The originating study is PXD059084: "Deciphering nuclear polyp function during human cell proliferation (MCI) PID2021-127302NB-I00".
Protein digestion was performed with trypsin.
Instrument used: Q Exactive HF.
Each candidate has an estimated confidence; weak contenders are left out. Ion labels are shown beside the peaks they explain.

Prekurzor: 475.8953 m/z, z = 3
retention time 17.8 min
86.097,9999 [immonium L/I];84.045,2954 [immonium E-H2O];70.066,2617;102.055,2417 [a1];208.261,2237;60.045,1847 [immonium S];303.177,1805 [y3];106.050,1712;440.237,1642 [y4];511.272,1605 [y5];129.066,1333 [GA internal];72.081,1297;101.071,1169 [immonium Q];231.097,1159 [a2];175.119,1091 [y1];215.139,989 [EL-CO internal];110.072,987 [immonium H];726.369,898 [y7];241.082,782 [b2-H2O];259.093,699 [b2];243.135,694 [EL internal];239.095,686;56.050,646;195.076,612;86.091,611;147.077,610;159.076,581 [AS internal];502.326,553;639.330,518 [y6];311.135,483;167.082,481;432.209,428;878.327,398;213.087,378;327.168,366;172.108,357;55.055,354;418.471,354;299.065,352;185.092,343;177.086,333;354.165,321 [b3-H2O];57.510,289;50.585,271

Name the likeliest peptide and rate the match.
EELEQASQAHGAR, 99%

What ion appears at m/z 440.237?
m/z 440.237 is identified as y4, representing the last 4 residues (HGAR), charge 1+.